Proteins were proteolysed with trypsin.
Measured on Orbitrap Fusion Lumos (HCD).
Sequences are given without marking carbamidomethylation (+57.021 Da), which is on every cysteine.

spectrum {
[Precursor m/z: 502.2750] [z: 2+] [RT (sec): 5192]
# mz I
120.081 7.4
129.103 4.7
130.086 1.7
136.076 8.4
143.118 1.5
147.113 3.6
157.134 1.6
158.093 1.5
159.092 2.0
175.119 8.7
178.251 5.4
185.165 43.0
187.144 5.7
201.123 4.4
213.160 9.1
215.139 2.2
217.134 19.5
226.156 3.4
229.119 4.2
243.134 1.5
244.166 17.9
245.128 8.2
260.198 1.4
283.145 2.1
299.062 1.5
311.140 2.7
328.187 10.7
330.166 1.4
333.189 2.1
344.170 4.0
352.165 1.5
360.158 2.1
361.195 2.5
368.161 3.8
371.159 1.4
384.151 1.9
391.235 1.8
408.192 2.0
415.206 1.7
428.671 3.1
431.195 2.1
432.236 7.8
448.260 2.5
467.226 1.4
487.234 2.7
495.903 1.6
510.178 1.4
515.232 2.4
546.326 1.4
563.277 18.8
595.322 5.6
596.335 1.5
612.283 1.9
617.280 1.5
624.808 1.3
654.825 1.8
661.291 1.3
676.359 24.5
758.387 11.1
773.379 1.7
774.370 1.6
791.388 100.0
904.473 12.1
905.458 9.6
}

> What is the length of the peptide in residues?
8 amino acid residues.

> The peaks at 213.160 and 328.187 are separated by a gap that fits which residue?
Spacing 115.027 -> aspartate (D), residue mass 115.027.

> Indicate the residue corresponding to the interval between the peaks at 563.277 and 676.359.
The spacing of 113.082 matches leucine or isoleucine (L/I), whose residue mass is 113.084.

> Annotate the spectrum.
175.12 → y1
361.20 → y2
432.24 → y3
563.28 → y4
676.36 → y5
791.39 → y6
904.47 → y7
213.16 → b2
328.19 → b3
158.09 → y1-NH3
344.17 → y2-NH3
415.21 → y3-NH3
773.38 → y6-H2O
185.17 → a2
201.12 → ID-CO internal
229.12 → ID internal
360.16 → DLM internal
431.20 → DLMA internal
159.09 → imm W

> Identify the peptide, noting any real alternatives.
VIDLMAWR
How sure: near certain
Competing matches: -

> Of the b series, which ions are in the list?
b2 and b3.

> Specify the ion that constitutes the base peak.
For m/z 791.388, the assignment is y6: the last 6 residues (DLMAWR), charge 1+.